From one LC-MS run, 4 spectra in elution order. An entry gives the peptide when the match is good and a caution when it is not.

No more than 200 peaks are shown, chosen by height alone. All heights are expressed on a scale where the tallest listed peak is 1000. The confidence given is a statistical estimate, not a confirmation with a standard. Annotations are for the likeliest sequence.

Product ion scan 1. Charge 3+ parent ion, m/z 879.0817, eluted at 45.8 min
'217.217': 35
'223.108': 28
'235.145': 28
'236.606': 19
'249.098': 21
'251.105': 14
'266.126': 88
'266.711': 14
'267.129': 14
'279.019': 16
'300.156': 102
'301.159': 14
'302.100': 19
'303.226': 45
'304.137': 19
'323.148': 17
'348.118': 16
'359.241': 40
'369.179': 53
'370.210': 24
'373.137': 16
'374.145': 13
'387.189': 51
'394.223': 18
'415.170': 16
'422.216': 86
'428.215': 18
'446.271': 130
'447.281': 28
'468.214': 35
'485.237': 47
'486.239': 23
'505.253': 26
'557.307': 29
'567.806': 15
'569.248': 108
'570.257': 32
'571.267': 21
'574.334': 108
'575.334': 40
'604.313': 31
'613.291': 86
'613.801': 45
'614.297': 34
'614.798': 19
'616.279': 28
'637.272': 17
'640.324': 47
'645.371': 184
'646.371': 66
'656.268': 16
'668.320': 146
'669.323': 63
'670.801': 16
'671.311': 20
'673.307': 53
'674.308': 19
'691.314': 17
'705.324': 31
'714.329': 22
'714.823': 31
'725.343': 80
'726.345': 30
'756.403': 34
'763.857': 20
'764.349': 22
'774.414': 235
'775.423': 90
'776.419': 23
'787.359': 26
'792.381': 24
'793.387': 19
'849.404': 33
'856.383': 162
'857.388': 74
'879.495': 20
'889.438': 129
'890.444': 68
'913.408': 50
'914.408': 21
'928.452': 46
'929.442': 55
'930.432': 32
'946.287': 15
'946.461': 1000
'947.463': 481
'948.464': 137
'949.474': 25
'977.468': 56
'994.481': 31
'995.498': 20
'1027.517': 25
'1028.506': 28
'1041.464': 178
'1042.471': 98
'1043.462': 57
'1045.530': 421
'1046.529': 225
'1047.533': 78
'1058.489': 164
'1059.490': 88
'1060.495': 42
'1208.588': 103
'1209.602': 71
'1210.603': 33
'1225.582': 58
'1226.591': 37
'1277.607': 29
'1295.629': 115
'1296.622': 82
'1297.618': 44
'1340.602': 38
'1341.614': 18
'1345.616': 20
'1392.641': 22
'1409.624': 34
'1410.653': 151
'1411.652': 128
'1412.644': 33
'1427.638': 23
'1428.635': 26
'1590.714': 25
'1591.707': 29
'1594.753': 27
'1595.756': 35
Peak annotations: 223.108 internal SY-CO; 249.098 b2-NH3; 251.105 internal SY; 266.126 b2; 267.129 b2 M+1; 300.156 internal K[+56.0262]D; 301.159 internal K[+56.0262]D M+1; 302.100 internal GDE; 323.148 b3; 359.241 y2; 369.179 internal K[+56.0262]DS-H2O; 370.210 internal GQK[+56.0262]; 373.137 internal GDEA; 387.189 internal K[+56.0262]DS; 394.223 a4; 422.216 b4; 428.215 internal QK[+56.0262]D; 446.271 y3; 485.237 internal GQK[+56.0262]D; 486.239 internal GQK[+56.0262]D M+1; 505.253 b5-CH4SO; 557.307 y4-NH3; 569.248 b5; 570.257 b5 M+1; 574.334 y4; 575.334 y4 M+1; 613.291 b11²⁺; 640.324 a6; 645.371 y5; 646.371 y5 M+1; 668.320 b6; 669.323 b6 M+1; 670.801 b12²⁺; 705.324 b13-H2O²⁺; 714.329 b13²⁺; 725.343 b7; 726.345 b7 M+1; 756.403 y6-H2O; 774.414 y6; 775.423 y6 M+1; 776.419 y6 M+2; 792.381 b8-CH4SO; 793.387 b8-CH4SO M+1; 849.404 b9-CH4SO; 856.383 b8; 857.388 b8 M+1; 889.438 y7; 890.444 y7 M+1; 913.408 b9; 914.408 b9 M+1; 928.452 y8-H2O; 929.442 y8-NH3; 946.461 y8; 947.463 y8 M+1; 948.464 y8 M+2; 949.474 y8 M+3; 977.468 b10-CH4SO; 1027.517 y9-H2O; 1028.506 y9-NH3; 1041.464 b10; 1042.471 b10 M+1; 1045.530 y9; 1046.529 y9 M+1; 1047.533 y9 M+2; 1208.588 y10; 1209.602 y10 M+1; 1210.603 y10 M+2; 1225.582 b11; 1226.591 b11 M+1; 1277.607 y11-H2O; 1295.629 y11; 1296.622 y11 M+1; 1297.618 y11 M+2; 1340.602 b12; 1341.614 b12 M+1; 1392.641 y12-H2O; 1409.624 b13-H2O; 1410.653 y12; 1411.652 y12 M+1; 1412.644 y12 M+2; 1427.638 b13; 1428.635 b13 M+1; 1590.714 b14; 1591.707 b14 M+1; 1594.753 y13; 1595.756 y13 M+1
Candidates: {"HQGVM[+15.9949]VGMGQK[+56.0262]DSYVGDEAQSK[+56.0262]R": "highly likely"}
Chemical formula: C109H175N33O39S2
Calculated mass: 2634.2166 Da
Mass error: +2.5 ppm

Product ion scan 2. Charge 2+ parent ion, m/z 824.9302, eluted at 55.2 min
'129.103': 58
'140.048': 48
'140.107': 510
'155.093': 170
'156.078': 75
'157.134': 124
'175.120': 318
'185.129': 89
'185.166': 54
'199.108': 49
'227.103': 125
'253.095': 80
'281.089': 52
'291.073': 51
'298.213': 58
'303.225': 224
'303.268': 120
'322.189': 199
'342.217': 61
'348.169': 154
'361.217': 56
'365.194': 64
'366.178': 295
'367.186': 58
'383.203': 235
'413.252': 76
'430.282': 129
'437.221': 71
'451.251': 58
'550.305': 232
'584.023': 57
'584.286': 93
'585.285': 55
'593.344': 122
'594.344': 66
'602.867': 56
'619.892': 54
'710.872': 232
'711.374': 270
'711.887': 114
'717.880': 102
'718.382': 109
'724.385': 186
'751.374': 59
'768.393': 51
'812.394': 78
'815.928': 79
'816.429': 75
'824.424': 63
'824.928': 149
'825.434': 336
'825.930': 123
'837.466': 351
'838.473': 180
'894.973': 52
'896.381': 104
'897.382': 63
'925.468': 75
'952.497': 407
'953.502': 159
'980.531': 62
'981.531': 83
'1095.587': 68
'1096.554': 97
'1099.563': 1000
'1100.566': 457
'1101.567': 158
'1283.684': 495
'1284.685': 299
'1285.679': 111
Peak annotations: 175.120 y1; 253.095 internal DH; 322.189 internal HK[+56.0262]; 342.217 y2-NH3; 348.169 b3-H2O; 366.178 b3; 413.252 y3-NH3; 430.282 y3; 550.305 b4; 584.286 internal DHK[+56.0262]F; 585.285 internal DHK[+56.0262]F M+1; 593.344 y4; 594.344 y4 M+1; 710.872 y10²⁺; 711.374 y10²⁺ M+1; 724.385 y5; 768.393 y11²⁺; 812.394 b6; 815.928 precursor-H2O²⁺; 816.429 precursor-H2O²⁺ M+1; 824.928 precursor²⁺; 837.466 y6; 838.473 y6 M+1; 925.468 b7; 952.497 y7; 953.502 y7 M+1; 1099.563 y8; 1100.566 y8 M+1; 1101.567 y8 M+2; 1283.684 y9; 1284.685 y9 M+1; 1285.679 y9 M+2
Candidates: {"LDHK[+56.0262]FDLMYAK[+56.0262]R": "highly likely"}
Chemical formula: C76H117N19O20S
Calculated mass: 1647.8443 Da
Mass error: +0.9 ppm

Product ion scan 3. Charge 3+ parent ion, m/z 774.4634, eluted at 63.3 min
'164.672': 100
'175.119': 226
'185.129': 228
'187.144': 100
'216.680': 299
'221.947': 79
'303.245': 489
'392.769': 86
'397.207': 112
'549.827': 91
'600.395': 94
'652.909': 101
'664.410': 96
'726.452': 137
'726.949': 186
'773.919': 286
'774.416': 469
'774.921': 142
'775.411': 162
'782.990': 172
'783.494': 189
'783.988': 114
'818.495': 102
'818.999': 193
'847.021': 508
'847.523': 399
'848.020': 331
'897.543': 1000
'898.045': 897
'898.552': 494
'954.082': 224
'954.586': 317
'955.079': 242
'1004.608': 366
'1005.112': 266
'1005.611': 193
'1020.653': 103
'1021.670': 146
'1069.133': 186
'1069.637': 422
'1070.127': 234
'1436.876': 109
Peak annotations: 175.119 y1; 185.129 b2; 397.207 b4-H2O; 652.909 y11²⁺; 726.452 y12²⁺; 726.949 y12²⁺ M+1; 782.990 y13²⁺; 783.494 y13²⁺ M+1; 818.495 y14²⁺; 818.999 y14²⁺ M+1; 847.021 y15²⁺; 847.523 y15²⁺ M+1; 848.020 y15²⁺ M+2; 897.543 y16²⁺; 898.045 y16²⁺ M+1; 898.552 y16²⁺ M+2; 954.082 y17²⁺; 954.586 y17²⁺ M+1; 955.079 y17²⁺ M+2; 1004.608 y18²⁺; 1005.112 y18²⁺ M+1; 1005.611 y18²⁺ M+2; 1020.653 y9; 1069.133 y19²⁺; 1069.637 y19²⁺ M+1
Candidates: {"ALETLTGALFQRPPLIAAVK[+56.0262]R": "about even"}

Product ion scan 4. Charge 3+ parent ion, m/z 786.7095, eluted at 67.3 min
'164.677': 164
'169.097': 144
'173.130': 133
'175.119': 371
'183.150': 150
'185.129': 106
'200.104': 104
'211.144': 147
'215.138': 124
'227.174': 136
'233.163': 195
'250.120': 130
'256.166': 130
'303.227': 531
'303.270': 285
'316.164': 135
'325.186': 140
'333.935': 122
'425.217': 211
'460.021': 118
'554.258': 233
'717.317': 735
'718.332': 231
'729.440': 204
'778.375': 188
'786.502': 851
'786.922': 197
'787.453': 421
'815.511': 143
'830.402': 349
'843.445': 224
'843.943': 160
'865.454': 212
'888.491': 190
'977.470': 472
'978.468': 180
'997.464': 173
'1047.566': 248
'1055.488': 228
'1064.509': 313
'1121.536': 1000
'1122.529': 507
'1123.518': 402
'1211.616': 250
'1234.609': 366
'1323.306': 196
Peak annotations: 175.119 y1; 250.120 a2; 256.166 internal AK[+56.0262]; 425.217 y3; 554.258 y4; 717.317 y5; 830.402 y6; 977.470 y7; 978.468 y7 M+1; 1064.509 y8; 1121.536 y9; 1123.518 b9; 1234.609 y10
Candidates: {"NYQEAK[+56.0262]DAFLGSFLYEYSR isolated at M+1": "highly likely"}
Chemical formula: C109H153N25O34
Calculated mass: 2356.1012 Da

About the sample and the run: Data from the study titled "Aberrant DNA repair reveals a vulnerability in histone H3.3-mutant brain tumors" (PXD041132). The sample under study is from Homo sapiens. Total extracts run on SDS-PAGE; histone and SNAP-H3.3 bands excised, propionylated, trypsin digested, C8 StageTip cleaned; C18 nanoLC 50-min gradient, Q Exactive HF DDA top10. Recorded for this sample: run type: blank. Proteins were digested with trypsin. Tandem mass spectra were obtained on Q Exactive HF by means of HCD fragmentation.